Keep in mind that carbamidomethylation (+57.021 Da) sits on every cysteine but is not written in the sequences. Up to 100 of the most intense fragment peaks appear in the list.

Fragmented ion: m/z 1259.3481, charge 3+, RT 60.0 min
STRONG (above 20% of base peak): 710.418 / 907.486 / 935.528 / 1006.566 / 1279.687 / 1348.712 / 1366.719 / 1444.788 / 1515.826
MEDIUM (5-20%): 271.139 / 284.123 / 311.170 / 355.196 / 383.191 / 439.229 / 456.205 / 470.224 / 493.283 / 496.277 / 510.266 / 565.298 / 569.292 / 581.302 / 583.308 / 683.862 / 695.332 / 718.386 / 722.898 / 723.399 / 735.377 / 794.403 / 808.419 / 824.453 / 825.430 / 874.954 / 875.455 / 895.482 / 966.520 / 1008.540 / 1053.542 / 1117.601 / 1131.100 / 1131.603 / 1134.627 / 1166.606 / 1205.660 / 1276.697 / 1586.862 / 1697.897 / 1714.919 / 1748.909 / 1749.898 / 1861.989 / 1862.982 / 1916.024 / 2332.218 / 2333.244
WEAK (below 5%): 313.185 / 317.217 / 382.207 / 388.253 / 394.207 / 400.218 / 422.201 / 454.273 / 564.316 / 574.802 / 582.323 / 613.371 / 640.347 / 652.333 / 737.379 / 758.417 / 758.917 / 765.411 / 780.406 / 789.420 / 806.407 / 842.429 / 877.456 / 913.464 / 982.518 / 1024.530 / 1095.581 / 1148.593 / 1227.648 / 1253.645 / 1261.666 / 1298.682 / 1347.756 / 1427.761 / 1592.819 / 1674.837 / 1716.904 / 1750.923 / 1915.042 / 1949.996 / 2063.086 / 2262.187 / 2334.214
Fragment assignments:
- 317.217: y3
- 388.253: y4
- 613.371: y6
- 710.418: y7
- 935.528: y9
- 1006.566: y10
- 1134.627: y11
- 1205.660: y12
- 1276.697: y13
- 1444.788: y15
- 722.898: y15^2
- 1515.826: y16
- 758.417: y16^2
- 1586.862: y17
- 1714.919: y18
- 1915.042: y20
- 355.196: b4
- 569.292: b6
- 737.379: b8
- 808.419: b9
- 907.486: b10
- 1008.540: b11
- 1166.606: b13
- 1279.687: b14
- 1366.719: b15
- 1592.819: b17
- 1748.909: b19
- 1861.989: b20
- 2332.218: b25
- 1117.601: y11-NH3
- 1427.761: y15-NH3
- 1697.897: y18-NH3
- 1148.593: b13-H2O
- 1261.666: b14-H2O
- 1348.712: b15-H2O
- 271.139: internal QAA
- 284.123: internal DPA
- 311.170: internal AAPA
- 313.185: internal IQA
- 383.191: internal VDPA
- 394.207: internal APQP
- 400.218: internal SIQA
- 439.229: internal PAAAQ
- 456.205: internal PSGVD
- 496.277: internal PEGVL
- 510.266: internal PAAAQA
- 564.316: internal PPQAVA
- 583.308: internal PEGVLS
- 723.399: y15^2+i
- 758.917: y16^2+i
- 1749.898: b19+i
- 1862.982: b20+i
Plausible peptides:
  LPSGVDPAAVTSALSPEGVLSIQAAPAAAQAPQPPQAVAK - 98%
Molecular formula: C167H275N45O54
Mass error: +1.8 ppm
Matched intensity: 74%
Bond coverage: 25 of 39
Protein: Heat shock protein beta-6 (HSPB6, A0A8P0TTI9)
Order not shown by the fragments: L1-G4, V5-D6, P7-A8, S12-A13, P16-E17, G18-V19, S21-I22, P26-A27, P32-Q33, P35-Q36, V38-K40

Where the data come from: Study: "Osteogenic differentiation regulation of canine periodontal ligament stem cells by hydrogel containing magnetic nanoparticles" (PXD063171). Sample source (organism): Canis lupus lupus. Experimental condition: material: periodontal ligament stem cells. Proteins were proteolysed with trypsin. Spectrometer: Q Exactive.